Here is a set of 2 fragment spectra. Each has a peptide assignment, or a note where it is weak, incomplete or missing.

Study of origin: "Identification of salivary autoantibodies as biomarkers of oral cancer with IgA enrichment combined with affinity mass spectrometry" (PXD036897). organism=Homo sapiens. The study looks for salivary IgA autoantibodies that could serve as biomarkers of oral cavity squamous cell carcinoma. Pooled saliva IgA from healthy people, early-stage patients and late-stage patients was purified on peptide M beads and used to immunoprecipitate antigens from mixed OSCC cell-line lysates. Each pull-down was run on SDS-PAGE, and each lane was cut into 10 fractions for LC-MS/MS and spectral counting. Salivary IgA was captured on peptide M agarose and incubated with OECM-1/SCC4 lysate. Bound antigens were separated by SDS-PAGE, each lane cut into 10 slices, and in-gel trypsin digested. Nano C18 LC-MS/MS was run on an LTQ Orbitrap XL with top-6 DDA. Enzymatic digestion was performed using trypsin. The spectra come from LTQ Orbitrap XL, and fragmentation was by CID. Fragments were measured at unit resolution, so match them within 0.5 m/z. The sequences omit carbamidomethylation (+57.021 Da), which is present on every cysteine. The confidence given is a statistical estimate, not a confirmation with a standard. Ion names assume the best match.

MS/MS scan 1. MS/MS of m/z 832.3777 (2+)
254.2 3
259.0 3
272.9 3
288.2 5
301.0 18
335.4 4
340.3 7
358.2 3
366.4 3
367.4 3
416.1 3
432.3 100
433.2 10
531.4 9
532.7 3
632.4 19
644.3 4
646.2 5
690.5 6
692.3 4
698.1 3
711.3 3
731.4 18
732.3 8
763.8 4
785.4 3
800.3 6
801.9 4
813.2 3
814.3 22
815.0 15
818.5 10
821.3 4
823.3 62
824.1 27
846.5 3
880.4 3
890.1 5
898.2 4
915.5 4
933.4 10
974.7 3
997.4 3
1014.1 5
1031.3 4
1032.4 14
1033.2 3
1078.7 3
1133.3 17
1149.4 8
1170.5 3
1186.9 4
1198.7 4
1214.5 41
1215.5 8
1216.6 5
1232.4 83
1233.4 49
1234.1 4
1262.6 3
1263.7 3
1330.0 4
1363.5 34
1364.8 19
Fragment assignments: 432.3 y3 +PCR; 531.4 y4 +V; 632.4 y5 +T; 731.4 y6 +V; 846.5 y7 +D; 974.7 y8 +Q; 1262.6 y11 +NSS; 1363.5 y12 +T; 301.0 b2 +HY; 690.5 b6; 818.5 b7 +Q; 933.4 b8 +D; 1032.4 b9 +V; 1133.3 b10 +T; 1232.4 b11 +V; 800.3 b7-H2O; 915.5 b8-H2O; 1214.5 b11-H2O; 823.3 parent-H2O^2+; 433.2 y3 13C; 732.3 y6 13C; 1215.5 b11-H2O 13C; 1233.4 b11 13C
Assignment: HYTNSSQDVTVPCR
Confidence: firm
PTMs: only the fixed ones | Backbone bonds with an ion: 8 of 13 | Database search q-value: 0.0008 | Order taken from the database: H1-Y2, N4-S6, P12-R14

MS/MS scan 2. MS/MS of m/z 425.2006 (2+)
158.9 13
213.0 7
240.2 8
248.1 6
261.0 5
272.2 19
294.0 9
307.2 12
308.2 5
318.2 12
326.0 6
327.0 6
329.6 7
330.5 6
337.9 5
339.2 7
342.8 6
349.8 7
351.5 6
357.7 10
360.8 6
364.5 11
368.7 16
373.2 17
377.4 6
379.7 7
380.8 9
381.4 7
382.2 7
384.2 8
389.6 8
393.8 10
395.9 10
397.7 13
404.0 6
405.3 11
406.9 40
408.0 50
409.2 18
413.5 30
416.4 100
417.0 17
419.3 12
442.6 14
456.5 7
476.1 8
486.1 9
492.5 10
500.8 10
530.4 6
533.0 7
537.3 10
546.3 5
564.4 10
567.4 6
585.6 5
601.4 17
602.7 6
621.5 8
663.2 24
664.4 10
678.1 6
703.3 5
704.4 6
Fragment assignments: 405.3 y3 +TER; 546.3 b5; 416.4 parent-H2O^2+
Assignment: ELDSTER
Confidence: tentative